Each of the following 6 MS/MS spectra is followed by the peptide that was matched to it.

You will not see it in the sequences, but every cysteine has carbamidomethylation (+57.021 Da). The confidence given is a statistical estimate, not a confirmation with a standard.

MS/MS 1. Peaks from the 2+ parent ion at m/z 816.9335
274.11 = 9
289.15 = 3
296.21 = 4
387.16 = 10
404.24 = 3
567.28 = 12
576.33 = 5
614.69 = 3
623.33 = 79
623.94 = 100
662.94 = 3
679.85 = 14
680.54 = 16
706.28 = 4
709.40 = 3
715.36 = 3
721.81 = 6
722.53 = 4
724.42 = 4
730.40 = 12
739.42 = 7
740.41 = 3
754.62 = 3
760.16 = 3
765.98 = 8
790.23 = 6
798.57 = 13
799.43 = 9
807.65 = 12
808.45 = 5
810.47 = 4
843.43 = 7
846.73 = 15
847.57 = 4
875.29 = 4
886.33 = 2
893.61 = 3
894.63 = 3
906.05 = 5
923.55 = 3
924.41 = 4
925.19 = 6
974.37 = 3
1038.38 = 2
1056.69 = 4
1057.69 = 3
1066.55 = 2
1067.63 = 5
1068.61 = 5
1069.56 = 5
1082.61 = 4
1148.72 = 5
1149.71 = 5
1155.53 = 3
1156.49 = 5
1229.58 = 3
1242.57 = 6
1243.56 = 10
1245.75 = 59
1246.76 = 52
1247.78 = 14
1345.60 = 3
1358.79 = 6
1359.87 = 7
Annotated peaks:
y6 576.33
y7 +Y 739.42
y8 +A 810.47
y9 +L 923.55
y11 +PQ 1148.72
y12 +P 1245.75
y12^2+ 623.33
y13^2+ +I 679.85
b3 +LCI 387.16
b6 +PPQ 709.40
b8 +LA 893.61
b9 +Y 1056.69
b2 or y2 274.11
precursor-H2O^2+ 807.65
y7 13C 740.41
b9 13C 1057.69
y11 13C 1149.71
y12 13C 1246.76
Candidates, best first: {"LCIPPQLAYGTSGVR picked at isotope +1": "99%"}

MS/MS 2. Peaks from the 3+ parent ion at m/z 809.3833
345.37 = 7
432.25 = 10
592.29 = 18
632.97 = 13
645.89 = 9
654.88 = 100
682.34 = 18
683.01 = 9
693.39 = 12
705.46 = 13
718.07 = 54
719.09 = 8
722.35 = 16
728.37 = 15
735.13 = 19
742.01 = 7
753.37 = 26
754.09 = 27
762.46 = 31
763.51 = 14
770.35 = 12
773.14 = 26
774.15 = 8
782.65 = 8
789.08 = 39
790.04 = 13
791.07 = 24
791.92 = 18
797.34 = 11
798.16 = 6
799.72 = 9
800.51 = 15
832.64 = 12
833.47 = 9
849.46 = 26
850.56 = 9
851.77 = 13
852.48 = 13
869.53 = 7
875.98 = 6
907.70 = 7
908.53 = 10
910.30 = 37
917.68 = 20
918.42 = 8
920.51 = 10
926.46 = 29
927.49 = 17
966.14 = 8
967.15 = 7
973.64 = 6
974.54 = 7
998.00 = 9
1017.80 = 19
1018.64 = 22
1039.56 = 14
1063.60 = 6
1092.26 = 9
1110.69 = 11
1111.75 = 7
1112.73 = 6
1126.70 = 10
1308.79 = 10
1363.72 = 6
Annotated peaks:
y3 +GIR 345.37
y4 +S 432.25
y5 +C 592.29
y6 +L 705.46
y7 +G 762.46
y8 +S 849.46
y9 +A 920.51
b12^2+ 632.97
b13 +V 1363.72
b13^2+ 682.34
b14^2+ +A 718.07
b15^2+ +A 753.37
b16^2+ +A 789.08
b17^2+ +S 832.64
b19^2+ +GL 917.68
y10-H2O 973.64
y10-NH3 974.54
b19-H2O^2+ 908.53
y7 13C 763.51
y8 13C 850.56
Candidates, best first: {"IASSLCSDDTDVVAAASGLCSGIR picked at isotope +1": "90%"}

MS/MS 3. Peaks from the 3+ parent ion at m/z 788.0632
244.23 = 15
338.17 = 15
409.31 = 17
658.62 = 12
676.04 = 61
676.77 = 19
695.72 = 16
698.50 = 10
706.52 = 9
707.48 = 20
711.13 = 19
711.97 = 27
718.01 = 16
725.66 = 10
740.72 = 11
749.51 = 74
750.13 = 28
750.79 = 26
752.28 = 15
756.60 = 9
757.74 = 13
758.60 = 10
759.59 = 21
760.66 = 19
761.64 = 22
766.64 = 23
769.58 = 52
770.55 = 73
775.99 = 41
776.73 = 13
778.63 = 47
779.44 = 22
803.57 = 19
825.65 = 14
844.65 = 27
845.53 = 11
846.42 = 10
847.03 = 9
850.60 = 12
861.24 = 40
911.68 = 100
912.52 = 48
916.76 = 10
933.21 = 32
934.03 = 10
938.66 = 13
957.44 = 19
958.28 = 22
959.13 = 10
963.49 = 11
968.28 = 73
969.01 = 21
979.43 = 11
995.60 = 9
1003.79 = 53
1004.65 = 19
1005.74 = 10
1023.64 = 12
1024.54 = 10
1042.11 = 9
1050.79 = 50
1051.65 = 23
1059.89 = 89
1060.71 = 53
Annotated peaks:
y2 +PK 244.23
y6 706.52
y14^2+ 803.57
y15^2+ +D 861.24
y16^2+ +T 911.68
y17^2+ +L 968.28
y18^2+ +A 1003.79
b7 756.60
b3-H2O 338.17
b4-H2O 409.31
y19^2+ or b19^2+ 1059.89
Candidates, best first: {"ELLALTDGEDSFVQHPHIDPK picked at isotope +1": "85%"}

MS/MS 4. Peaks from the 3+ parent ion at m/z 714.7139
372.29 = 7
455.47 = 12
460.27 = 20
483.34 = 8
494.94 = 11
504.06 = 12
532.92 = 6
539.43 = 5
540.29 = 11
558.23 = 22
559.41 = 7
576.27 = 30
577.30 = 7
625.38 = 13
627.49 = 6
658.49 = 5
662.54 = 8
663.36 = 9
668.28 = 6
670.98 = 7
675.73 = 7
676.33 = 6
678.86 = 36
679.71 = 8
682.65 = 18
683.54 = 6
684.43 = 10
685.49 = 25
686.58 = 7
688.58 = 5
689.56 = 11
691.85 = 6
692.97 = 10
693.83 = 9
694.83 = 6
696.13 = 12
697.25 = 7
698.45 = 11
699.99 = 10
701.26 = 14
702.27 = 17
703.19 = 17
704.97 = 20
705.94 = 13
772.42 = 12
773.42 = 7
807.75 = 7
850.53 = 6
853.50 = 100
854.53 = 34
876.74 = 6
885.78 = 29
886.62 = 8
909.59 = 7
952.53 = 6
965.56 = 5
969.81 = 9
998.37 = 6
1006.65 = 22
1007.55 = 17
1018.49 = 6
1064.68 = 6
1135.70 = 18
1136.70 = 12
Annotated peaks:
y4 372.29
y8 658.49
y10 +GG 772.42
y11 +H 909.59
y12 +P 1006.65
y12^2+ 504.06
y13^2+ +A 539.43
b6 625.38
b10 965.56
b11 +V 1064.68
b11^2+ 532.92
b12 +A 1135.70
b14^2+ +PH 685.49
b20^2+ 885.78
b22^2+ +PA 969.81
y9-NH3 698.45
b15-H2O^2+ 704.97
y10 13C 773.42
y12 13C 1007.55
b12 13C 1136.70
Candidates, best first: {"RPATAQPSVGVAPHGGGTGAPAGK picked at isotope +1": "90%"}

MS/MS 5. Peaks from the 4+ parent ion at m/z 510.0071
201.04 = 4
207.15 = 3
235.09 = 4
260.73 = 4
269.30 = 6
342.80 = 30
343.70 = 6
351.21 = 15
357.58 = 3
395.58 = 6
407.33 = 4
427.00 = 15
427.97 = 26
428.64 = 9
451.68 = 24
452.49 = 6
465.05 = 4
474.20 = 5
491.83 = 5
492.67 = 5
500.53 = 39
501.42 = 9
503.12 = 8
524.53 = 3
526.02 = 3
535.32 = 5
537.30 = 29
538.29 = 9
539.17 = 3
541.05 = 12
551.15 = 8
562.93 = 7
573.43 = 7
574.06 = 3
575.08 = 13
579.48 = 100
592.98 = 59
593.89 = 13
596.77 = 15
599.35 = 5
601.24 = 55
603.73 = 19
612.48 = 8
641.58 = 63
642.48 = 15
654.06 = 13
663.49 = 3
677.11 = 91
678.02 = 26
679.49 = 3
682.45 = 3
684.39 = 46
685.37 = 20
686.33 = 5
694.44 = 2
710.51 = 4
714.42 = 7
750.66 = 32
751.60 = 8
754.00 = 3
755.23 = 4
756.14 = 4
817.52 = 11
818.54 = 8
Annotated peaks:
y3 +GFK 351.21
y4 +W 537.30
y5 +F 684.39
y5^2+ 342.80
y7^2+ +PA 427.00
y9^2+ +LD 541.05
y11^2+ +PE 654.06
b2 +IS 201.04
b10^2+ 535.32
b11^2+ +D 592.98
b12^2+ +P 641.58
b13^2+ +A 677.11
b13^3+ 451.68
b14^2+ +F 750.66
y4 13C 538.29
y5 13C 685.37
Candidates, best first: {"ISGHTHPPELDPAFWGFK picked at isotope +1": "99%"}

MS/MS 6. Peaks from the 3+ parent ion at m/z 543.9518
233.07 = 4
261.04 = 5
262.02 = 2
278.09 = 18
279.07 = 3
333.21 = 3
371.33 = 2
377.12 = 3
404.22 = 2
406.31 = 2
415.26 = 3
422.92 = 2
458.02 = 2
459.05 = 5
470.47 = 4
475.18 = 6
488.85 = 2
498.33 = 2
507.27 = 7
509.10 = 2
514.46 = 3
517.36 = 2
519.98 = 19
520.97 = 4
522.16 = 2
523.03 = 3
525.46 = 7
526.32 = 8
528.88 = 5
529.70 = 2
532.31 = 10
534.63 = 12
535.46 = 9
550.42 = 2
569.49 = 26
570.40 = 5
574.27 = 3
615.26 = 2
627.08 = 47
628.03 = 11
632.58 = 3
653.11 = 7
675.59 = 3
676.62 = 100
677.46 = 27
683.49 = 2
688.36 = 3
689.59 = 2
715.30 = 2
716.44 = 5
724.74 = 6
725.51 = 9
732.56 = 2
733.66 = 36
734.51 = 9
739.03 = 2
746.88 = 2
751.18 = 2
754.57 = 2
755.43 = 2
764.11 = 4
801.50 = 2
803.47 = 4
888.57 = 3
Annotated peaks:
y8^2+ 519.98
y9^2+ +V 569.49
y10^2+ +D 627.08
y11^2+ +V 676.62
y12^2+ +N 733.66
b2 +YN 278.09
b3 +V 377.12
Candidates, best first: {"YNVDVVCEYLVKK picked at isotope +1": "99%"}

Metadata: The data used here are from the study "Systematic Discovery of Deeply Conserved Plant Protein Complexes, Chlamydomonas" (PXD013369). organism=Chlamydomonas reinhardtii. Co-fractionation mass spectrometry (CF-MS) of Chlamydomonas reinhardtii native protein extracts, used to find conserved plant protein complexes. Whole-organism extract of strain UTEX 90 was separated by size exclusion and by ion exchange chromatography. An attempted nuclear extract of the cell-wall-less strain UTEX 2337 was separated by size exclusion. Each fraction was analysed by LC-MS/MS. Sample details: run type: fraction series; strain: UTEX 2337 (cell wall-less); material: whole cells; extract: nuclear extract (CelLytic PN kit); method: size exclusion fractionation (BioSep-SEC-s4000), Orbitrap Fusion; fraction: 27. Proteins were proteolysed with trypsin. Fragment tolerance: 0.5 m/z.